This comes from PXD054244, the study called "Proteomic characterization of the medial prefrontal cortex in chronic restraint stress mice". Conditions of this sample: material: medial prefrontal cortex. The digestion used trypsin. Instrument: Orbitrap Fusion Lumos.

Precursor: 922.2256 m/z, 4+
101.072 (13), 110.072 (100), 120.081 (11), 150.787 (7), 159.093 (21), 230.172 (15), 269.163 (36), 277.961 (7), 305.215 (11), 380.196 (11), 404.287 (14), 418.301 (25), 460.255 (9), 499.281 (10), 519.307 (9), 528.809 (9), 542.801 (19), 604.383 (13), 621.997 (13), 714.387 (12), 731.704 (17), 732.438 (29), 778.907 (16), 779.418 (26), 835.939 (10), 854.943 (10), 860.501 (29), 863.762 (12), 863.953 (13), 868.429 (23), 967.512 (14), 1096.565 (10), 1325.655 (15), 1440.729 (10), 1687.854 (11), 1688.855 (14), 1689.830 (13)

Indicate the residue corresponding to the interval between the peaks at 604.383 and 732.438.
Measured gap 128.055 versus residue mass 128.059: a match to glutamine (Q).

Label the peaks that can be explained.
imm(Q): 101.072
imm(H): 110.072
imm(W): 159.093
y2: 269.163
intact tag: 305.215
y3-NH3: 380.196
b1: 418.301
b5++: 499.281
b6++: 542.801
b2: 604.383
b13+++: 621.997
b9++: 714.387
b3: 732.438
b10++: 778.907
b12-H2O++: 854.943
b4: 860.501
b12++: 863.953
y7: 868.429
y8: 967.512
b16++: 1096.565

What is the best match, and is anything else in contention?
[+304.2071]-LWQQHSITEEIGHAQEANQTLVGIDWQHL (confidence 0.99)

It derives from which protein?
E3 ubiquitin-protein ligase UBR2 (Ubr2, Q6WKZ8), residues 1727 to 1755.

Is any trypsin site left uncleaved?
No missed sites.